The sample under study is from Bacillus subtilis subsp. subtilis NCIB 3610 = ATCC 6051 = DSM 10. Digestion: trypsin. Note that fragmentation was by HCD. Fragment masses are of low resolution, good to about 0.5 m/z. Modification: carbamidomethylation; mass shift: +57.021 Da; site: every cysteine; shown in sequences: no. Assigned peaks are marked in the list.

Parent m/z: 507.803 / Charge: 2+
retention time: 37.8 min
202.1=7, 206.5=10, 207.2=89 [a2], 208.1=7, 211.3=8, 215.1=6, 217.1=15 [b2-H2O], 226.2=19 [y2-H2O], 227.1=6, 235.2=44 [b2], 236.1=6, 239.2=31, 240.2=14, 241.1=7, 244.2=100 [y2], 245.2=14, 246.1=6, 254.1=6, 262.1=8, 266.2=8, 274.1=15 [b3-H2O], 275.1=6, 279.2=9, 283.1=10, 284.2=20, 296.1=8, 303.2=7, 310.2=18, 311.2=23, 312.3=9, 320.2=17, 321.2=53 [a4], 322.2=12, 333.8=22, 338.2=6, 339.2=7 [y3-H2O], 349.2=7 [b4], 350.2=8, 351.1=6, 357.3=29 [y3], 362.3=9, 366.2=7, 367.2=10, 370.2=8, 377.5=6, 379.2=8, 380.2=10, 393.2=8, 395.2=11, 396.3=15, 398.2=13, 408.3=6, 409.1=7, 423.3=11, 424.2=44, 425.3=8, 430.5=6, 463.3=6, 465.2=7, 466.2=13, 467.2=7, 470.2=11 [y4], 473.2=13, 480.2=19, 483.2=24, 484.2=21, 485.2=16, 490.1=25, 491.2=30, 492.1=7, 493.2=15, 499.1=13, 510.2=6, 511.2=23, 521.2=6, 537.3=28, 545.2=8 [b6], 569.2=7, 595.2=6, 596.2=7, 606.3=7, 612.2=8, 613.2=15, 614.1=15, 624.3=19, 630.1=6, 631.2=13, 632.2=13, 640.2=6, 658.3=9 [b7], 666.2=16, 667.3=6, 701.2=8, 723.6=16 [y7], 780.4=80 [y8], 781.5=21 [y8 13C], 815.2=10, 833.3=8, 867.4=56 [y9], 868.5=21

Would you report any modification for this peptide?
No.

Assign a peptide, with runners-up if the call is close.
FSGGPVIIPK [0.99]

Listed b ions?
b2, b4, b6 and b7.

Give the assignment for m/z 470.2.
Identity of m/z 470.2: y4 - the last 4 residues (IIPK), charge 1+.

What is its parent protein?
Lactate utilization protein C (lutC, O32259), residues 85 to 94.